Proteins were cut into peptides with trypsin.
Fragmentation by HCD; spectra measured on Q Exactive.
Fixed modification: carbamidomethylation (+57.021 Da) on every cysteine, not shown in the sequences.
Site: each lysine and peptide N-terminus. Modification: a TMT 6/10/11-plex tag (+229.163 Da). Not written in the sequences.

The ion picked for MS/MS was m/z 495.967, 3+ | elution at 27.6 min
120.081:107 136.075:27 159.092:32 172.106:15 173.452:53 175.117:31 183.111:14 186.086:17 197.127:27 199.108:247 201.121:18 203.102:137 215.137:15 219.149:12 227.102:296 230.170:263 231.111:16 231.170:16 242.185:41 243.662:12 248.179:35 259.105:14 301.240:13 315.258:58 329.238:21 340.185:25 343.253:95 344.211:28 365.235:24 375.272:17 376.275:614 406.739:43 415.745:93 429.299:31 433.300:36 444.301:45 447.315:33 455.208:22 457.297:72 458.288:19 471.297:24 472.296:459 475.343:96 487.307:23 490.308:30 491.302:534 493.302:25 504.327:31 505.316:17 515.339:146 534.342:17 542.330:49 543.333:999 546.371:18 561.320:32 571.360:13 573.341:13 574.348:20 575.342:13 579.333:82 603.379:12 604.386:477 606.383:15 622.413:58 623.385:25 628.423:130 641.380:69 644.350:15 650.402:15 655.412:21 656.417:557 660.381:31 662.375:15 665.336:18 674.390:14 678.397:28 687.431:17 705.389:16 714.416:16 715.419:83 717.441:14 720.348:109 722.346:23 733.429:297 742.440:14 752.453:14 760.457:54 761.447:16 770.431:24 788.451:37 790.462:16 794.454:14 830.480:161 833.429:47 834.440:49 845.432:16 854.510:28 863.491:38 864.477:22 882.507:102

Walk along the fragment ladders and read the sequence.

The precursor m/z of 495.967 at charge 3+ translates to a neutral mass of 1484.879 Da.

y series, read from the C-terminus, starting from water plus a proton (19.018):
y1 376.275: +357.257 = K(+229.16)
y2 491.302: +115.027 = D
y3 604.386: +113.084 = L/I
y4 733.429: +129.043 = a mass that would fit E
y5 830.480: +97.051 = P
Subtracting the last y ion from MH+: 655.41 = a gap, not read here

b ions, from the N-terminus, starting at a proton (1.007):
b1 343.253: +342.246 = L/I with the terminal +229.16
b2 472.296: +129.043 = E
b3 543.333: +71.037 = A
b4 656.417: +113.084 = L/I
b6 882.507: +226.090 = a gap consistent with E + P
Step from the last b ion to MH+ less water: 585.37 = a gap, not read here

From these steps alone: LEALP[gap 129.043]LDK. L is written for L/I.

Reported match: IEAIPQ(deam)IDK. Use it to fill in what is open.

- Q(deam): calculated 129.043, observed 129.043
Whole peptide: calculated 1484.886 Da, measured 1484.879.

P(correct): 0.99
Peaks accounted for: 199.108 [PQ(deam)-CO internal] | 227.102 [PQ(deam) internal] | 230.170 [tag ion] | 315.258 [a1] | 340.185 [IPQ(deam) internal] | 343.253 [b1] | 376.275 [y1] | 406.739 [y5-H2O^2+] | 415.745 [y5^2+] | 444.301 [a2] | 472.296 [b2] | 491.302 [y2] | 515.339 [a3] | 543.333 [b3] | 604.386 [y3] | 628.423 [a4] | 656.417 [b4] | 715.419 [y4-H2O] | 733.429 [y4] | 830.480 [y5] | 882.507 [b6]